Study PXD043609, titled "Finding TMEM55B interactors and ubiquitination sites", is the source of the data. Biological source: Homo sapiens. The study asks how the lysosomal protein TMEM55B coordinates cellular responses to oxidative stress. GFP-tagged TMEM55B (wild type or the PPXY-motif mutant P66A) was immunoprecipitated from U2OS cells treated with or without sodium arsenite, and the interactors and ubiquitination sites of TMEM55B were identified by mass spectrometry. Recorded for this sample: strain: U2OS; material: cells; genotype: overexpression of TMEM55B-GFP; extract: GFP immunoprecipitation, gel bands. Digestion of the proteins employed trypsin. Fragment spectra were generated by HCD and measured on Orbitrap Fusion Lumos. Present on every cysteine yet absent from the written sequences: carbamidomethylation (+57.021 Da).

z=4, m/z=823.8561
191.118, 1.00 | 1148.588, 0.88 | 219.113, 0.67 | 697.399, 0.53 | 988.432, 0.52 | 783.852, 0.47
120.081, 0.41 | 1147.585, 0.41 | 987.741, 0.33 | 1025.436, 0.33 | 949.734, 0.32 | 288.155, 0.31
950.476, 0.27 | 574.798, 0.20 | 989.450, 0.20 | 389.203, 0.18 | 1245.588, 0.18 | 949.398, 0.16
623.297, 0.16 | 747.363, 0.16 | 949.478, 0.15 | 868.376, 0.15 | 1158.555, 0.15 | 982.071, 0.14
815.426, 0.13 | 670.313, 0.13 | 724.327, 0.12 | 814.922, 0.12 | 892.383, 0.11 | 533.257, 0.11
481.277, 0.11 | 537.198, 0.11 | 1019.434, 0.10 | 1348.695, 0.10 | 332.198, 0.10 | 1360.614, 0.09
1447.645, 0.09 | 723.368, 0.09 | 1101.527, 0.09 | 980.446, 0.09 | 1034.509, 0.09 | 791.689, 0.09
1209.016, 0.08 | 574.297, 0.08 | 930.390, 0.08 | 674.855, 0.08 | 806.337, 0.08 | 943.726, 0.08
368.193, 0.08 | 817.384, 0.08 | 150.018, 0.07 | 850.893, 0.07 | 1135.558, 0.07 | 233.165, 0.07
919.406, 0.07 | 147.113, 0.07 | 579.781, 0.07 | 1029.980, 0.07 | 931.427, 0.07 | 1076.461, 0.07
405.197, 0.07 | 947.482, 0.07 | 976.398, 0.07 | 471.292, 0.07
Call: AFLDGDADAHQNNSTSSNSDSGIGNFHQEEK, probability 99%
Formula: C134H198N42O56
Cleavages seen: 19 of 30
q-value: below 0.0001
Source protein: Regulator of G-protein signaling 12 (RGS12, O14924)
Observed mass: 3291.395 Da
Stretches of unproven order: A1-F2, D6-A9, H10-Q11, N13-T15, S16-N18, I23-G24
What each peak is:
191.118, 1.00 "a2" | 1148.588, 0.88 "unassigned" | 219.113, 0.67 "b2" | 697.399, 0.53 "unassigned" | 988.432, 0.52 "unassigned" | 783.852, 0.47 "unassigned"
120.081, 0.41 "imm. F" | 1147.585, 0.41 "unassigned" | 987.741, 0.33 "y28^3" | 1025.436, 0.33 "y29^3" | 949.734, 0.32 "y27^3 M+1" | 288.155, 0.31 "unassigned"
950.476, 0.27 "unassigned" | 574.798, 0.20 "unassigned" | 989.450, 0.20 "unassigned" | 389.203, 0.18 "unassigned" | 1245.588, 0.18 "y11" | 949.398, 0.16 "y27^3"
623.297, 0.16 "y11^2" | 747.363, 0.16 "unassigned" | 949.478, 0.15 "unassigned" | 868.376, 0.15 "y16^2" | 1158.555, 0.15 "y10" | 982.071, 0.14 "unassigned"
815.426, 0.13 "unassigned" | 670.313, 0.13 "y5" | 724.327, 0.12 "y13^2" | 814.922, 0.12 "unassigned" | 892.383, 0.11 "unassigned" | 533.257, 0.11 "y4"
481.277, 0.11 "unassigned" | 537.198, 0.11 "unassigned" | 1019.434, 0.10 "y19^2" | 1348.695, 0.10 "unassigned" | 332.198, 0.10 "b3" | 1360.614, 0.09 "y12"
1447.645, 0.09 "y13" | 723.368, 0.09 "unassigned" | 1101.527, 0.09 "y9" | 980.446, 0.09 "unassigned" | 1034.509, 0.09 "unassigned" | 791.689, 0.09 "unassigned"
1209.016, 0.08 "y22^2" | 574.297, 0.08 "unassigned" | 930.390, 0.08 "y26^3" | 674.855, 0.08 "unassigned" | 806.337, 0.08 "unassigned" | 943.726, 0.08 "unassigned"
368.193, 0.08 "unassigned" | 817.384, 0.08 "y6" | 150.018, 0.07 "unassigned" | 850.893, 0.07 "unassigned" | 1135.558, 0.07 "unassigned" | 233.165, 0.07 "unassigned"
919.406, 0.07 "unassigned" | 147.113, 0.07 "y1" | 579.781, 0.07 "y10^2" | 1029.980, 0.07 "unassigned" | 931.427, 0.07 "y7" | 1076.461, 0.07 "y20^2"
405.197, 0.07 "y3" | 947.482, 0.07 "unassigned" | 976.398, 0.07 "unassigned" | 471.292, 0.07 "unassigned"